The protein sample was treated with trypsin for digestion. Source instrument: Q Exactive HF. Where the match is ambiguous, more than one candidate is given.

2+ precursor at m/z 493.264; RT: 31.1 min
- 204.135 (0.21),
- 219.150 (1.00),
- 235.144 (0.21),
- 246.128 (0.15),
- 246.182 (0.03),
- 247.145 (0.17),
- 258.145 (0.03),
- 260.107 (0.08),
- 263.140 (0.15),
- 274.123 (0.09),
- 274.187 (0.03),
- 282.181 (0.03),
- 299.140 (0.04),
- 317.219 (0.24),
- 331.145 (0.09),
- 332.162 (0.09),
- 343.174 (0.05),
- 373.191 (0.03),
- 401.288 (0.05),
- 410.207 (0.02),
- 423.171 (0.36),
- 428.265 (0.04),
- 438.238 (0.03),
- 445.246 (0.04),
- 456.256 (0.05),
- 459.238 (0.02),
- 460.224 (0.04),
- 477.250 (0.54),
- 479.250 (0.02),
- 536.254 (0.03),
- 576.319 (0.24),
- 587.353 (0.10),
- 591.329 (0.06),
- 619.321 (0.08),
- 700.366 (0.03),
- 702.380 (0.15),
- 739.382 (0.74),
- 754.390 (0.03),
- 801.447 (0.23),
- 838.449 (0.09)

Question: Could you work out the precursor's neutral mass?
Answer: Applying (m/z − 1.00728) × 2 yields 984.513 Da.

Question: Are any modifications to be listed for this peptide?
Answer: Yes. Modification(s): carbamidomethylation on C5.

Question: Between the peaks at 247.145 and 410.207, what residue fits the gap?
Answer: The residue matching the gap of 163.062 is tyrosine (Y), residue mass 163.063.

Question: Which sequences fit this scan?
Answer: FVYVC(+57.02)LGK
Confidence: 0.99

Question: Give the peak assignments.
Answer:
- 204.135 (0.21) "y2",
- 219.150 (1.00) "a2",
- 235.144 (0.21) "internal VY-CO",
- 246.128 (0.15) "internal C(+57.02)L-CO",
- 246.182 (0.03) "?",
- 247.145 (0.17) "b2",
- 258.145 (0.03) "?",
- 260.107 (0.08) "internal VC(+57.02)",
- 263.140 (0.15) "internal VY",
- 274.123 (0.09) "internal C(+57.02)L",
- 274.187 (0.03) "?",
- 282.181 (0.03) "?",
- 299.140 (0.04) "?",
- 317.219 (0.24) "y3",
- 331.145 (0.09) "internal C(+57.02)LG",
- 332.162 (0.09) "?",
- 343.174 (0.05) "?",
- 373.191 (0.03) "internal VC(+57.02)L",
- 401.288 (0.05) "?",
- 410.207 (0.02) "b3",
- 423.171 (0.36) "internal YVC(+57.02)",
- 428.265 (0.04) "?",
- 438.238 (0.03) "?",
- 445.246 (0.04) "?",
- 456.256 (0.05) "?",
- 459.238 (0.02) "y4-H2O",
- 460.224 (0.04) "y4-NH3",
- 477.250 (0.54) "y4",
- 479.250 (0.02) "?",
- 536.254 (0.03) "internal YVC(+57.02)L",
- 576.319 (0.24) "y5",
- 587.353 (0.10) "?",
- 591.329 (0.06) "?",
- 619.321 (0.08) "?",
- 700.366 (0.03) "?",
- 702.380 (0.15) "?",
- 739.382 (0.74) "y6",
- 754.390 (0.03) "?",
- 801.447 (0.23) "?",
- 838.449 (0.09) "y7"